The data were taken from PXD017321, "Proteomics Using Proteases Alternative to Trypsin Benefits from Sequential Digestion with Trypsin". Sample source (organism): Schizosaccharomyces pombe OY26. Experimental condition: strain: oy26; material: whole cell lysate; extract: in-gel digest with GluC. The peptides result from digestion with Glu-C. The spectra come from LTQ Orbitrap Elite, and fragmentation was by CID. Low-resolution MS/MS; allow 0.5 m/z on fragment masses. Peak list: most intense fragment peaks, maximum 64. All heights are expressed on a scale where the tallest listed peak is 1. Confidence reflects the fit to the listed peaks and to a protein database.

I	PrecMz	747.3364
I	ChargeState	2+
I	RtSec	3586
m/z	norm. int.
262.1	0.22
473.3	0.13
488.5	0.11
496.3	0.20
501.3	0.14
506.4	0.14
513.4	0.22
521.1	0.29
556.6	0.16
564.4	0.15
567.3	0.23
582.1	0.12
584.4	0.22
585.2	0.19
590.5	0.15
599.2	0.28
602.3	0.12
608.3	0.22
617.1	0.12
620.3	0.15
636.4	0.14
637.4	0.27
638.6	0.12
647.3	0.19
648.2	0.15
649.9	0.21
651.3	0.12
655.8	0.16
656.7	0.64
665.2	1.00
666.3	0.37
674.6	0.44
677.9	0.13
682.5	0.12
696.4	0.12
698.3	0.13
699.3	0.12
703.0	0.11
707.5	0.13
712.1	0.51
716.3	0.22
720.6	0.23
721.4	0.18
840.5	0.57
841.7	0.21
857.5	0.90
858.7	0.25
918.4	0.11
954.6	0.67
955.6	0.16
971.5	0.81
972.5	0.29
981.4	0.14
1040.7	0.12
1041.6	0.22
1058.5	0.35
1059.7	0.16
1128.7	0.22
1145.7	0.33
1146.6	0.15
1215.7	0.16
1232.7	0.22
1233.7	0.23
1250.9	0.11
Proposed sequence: QDLRAC(cam)LNSSSNE (prob. 0.99)
Mods: carbamidomethylation on C6; Chemical formula: C57H96N20O25S; Monoisotopic mass: 1492.6576 Da; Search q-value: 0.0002; Source protein: Sporulation-specific protein 15 (spo15, Q10411); Residues: 465-477
Ions assigned:
857.5: b(7)
971.5: b(8)
954.6: b(8)-NH3
840.5: b(7)-NH3
1058.5: b(9)
1145.7: b(10)
972.5: b(8) iso1
637.4: y(6)
858.7: b(7) iso1
567.3: b(5)-NH3
513.4: b(4)
1232.7: b(11)
584.4: b(5)
1041.6: b(9)-NH3
262.1: y(2)
841.7: b(7)-NH3 iso1
496.3: b(4)-NH3
1059.7: b(9) iso1
1215.7: b(11)-NH3
955.6: b(8)-NH3 iso1
1146.6: b(10) iso1
620.3: y(6)-NH3
981.4: y(9)
638.6: y(6) iso1